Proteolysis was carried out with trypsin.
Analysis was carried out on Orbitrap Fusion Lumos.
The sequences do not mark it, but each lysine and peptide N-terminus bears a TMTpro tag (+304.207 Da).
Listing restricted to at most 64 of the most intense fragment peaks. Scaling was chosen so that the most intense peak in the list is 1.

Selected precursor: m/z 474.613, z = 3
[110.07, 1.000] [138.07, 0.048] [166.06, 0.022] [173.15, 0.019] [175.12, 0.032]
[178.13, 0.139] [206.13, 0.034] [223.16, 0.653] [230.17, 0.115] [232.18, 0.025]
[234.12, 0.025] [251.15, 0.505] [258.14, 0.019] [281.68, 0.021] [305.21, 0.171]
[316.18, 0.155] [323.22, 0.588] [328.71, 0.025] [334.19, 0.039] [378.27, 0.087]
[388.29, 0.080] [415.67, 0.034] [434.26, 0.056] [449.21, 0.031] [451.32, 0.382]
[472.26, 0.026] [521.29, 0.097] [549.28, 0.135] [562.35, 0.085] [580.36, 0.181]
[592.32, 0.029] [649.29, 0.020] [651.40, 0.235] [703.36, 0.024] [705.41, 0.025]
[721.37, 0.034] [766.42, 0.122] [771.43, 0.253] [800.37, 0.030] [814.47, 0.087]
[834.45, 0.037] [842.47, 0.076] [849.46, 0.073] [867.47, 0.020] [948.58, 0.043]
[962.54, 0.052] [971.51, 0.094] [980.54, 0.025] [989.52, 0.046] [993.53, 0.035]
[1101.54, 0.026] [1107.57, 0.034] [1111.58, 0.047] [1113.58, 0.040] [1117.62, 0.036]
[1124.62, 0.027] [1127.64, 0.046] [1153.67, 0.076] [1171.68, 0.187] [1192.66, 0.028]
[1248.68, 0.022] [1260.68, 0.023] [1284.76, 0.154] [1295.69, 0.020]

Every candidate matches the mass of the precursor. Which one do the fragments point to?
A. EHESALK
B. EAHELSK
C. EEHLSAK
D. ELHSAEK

Pick D, ELHSAEK. Totals of matched b and y ions: 3 for A, 3 for B, 3 for C and 7 for D.

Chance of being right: 85%
Fragment matches:
- 110.07: imm(H)
- 281.68: y2-18^2+
- 305.21: tag ion
- 434.26: b1
- 451.32: y1
- 562.35: y2-18
- 580.36: y2
- 651.40: y3
- 771.43: b4
- 814.47: a5
- 842.47: b5
- 971.51: b6